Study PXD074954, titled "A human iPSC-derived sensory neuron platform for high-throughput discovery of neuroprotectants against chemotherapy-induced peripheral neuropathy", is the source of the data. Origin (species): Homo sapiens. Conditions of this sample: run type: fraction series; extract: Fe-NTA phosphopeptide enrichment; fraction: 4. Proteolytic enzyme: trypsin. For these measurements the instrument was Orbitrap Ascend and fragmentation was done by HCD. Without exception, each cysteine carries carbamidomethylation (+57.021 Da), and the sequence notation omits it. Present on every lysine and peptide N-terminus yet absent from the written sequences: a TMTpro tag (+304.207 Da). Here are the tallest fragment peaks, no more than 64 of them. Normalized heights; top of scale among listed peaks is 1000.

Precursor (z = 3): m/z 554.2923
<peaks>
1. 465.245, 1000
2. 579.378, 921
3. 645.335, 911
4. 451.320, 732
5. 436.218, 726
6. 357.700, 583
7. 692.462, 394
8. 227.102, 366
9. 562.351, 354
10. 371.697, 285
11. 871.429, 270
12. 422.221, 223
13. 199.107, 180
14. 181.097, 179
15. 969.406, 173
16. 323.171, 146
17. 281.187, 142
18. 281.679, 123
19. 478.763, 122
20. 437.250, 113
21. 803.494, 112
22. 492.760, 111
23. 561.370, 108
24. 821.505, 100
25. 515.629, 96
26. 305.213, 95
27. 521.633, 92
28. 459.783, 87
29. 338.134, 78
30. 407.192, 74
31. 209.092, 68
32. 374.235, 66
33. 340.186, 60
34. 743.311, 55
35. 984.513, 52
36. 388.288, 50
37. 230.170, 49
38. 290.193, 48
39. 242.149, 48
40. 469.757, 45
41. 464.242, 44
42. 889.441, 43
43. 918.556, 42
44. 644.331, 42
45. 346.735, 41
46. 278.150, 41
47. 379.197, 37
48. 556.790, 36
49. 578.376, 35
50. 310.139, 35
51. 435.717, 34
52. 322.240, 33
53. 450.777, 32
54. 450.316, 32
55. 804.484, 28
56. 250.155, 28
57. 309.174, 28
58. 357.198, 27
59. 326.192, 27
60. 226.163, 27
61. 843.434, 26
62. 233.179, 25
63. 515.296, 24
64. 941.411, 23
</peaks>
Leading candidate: CPT[Phospho]PEIQK - firm
Modifications: phosphorylation on T3; Calculated monoisotopic mass: 1659.8552 Da; Mass error: -0.1 ppm; Share of listed intensity explained: 65%; Bonds covered: 6 of 7; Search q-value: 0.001
Fragment ions:
<peaks>
1. 465.245, 1000 <b1>
2. 579.378, 921 <y2>
3. 645.335, 911 <b3-H3PO4>
4. 451.320, 732 <y1>
5. 436.218, 726 <?>
6. 357.700, 583 <?>
7. 692.462, 394 <y3>
8. 227.102, 366 <PE internal>
9. 562.351, 354 <y2-NH3>
10. 371.697, 285 <?>
11. 871.429, 270 <b5-H3PO4>
12. 422.221, 223 <?>
13. 199.107, 180 <PE-CO internal>
14. 181.097, 179 <?>
15. 969.406, 173 <b5>
16. 323.171, 146 <?>
17. 281.187, 142 <?>
18. 281.679, 123 <y2-NH3++>
19. 478.763, 122 <?>
20. 437.250, 113 <a1>
21. 803.494, 112 <y4-H2O>
22. 492.760, 111 <?>
23. 561.370, 108 <y2-H2O>
24. 821.505, 100 <y4>
25. 515.629, 96 <?>
26. 305.213, 95 <cleaved tag>
27. 521.633, 92 <prec-H3PO4+++>
28. 459.783, 87 <y5++>
29. 338.134, 78 <?>
30. 407.192, 74 <?>
31. 209.092, 68 <PE-H2O internal>
32. 374.235, 66 <?>
33. 340.186, 60 <PEI internal>
34. 743.311, 55 <b3>
35. 984.513, 52 <b6-H3PO4>
36. 388.288, 50 <?>
37. 230.170, 49 <?>
38. 290.193, 48 <y2++>
39. 242.149, 48 <IQ internal>
40. 469.757, 45 <?>
41. 464.242, 44 <?>
42. 889.441, 43 <?>
43. 918.556, 42 <y5>
44. 644.331, 42 <?>
45. 346.735, 41 <y3++>
46. 278.150, 41 <?>
47. 379.197, 37 <?>
48. 556.790, 36 <?>
49. 578.376, 35 <?>
50. 310.139, 35 <?>
51. 435.717, 34 <?>
52. 322.240, 33 <?>
53. 450.777, 32 <y5-H2O++>
54. 450.316, 32 <?>
55. 804.484, 28 <y4-NH3>
56. 250.155, 28 <?>
57. 309.174, 28 <?>
58. 357.198, 27 <?>
59. 326.192, 27 <?>
60. 226.163, 27 <y1++>
61. 843.434, 26 <?>
62. 233.179, 25 <?>
63. 515.296, 24 <?>
64. 941.411, 23 <a5>
</peaks>